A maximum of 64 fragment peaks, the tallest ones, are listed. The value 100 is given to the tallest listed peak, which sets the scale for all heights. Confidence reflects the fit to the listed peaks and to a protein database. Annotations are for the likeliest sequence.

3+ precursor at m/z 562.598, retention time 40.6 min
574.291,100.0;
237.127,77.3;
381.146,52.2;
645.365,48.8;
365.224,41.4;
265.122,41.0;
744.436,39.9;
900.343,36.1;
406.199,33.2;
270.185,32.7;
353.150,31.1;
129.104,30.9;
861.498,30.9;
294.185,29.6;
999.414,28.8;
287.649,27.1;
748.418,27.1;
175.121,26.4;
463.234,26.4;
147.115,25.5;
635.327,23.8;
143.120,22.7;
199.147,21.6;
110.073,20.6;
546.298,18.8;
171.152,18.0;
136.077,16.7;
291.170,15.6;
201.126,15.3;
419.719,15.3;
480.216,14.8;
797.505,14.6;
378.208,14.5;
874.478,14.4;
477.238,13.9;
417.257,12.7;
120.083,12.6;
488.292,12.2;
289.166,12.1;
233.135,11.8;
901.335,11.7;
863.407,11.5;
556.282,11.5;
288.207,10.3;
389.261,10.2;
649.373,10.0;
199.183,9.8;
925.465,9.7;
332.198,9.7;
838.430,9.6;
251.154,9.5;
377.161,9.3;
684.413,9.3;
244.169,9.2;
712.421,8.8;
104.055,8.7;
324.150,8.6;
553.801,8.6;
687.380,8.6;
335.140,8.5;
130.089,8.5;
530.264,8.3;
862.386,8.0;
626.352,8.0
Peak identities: 147.115 = y1 +K, 291.170 = y3 +GS, 406.199 = y4 +N(deam), 477.238 = y5 +A, 574.291 = y6 +P, 287.649 = y6 2+, 687.380 = y7 +I, 324.150 = b2 +WH, 900.343 = b7, 999.414 = b8 +V, 129.104 = y1-H2O, 130.089 = y1-NH3, 556.282 = y6-H2O, 104.055 = M immonium, 110.073 = H immonium
Leading candidate: WHDQSMDVIPAN(deam)GSK
Probability correct: 99%
Modifications: deamidation on N12
Theoretical neutral mass: 1684.7515 Da
Explained intensity: 28%
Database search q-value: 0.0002
Protein match: Cof-type HAD-IIB family hydrolase (ykrA, A0A1D2LTI8)
Order taken from the database: W1-H2, D3-D7, G13-S14

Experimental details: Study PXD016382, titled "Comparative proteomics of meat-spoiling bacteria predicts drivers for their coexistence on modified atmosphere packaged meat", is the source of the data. Sample details: material: bacterial cells; medium: meat simulation medium; time: exponential growth phase. Protease used: trypsin. Which instrument and fragmentation? Q Exactive HF-X and HCD.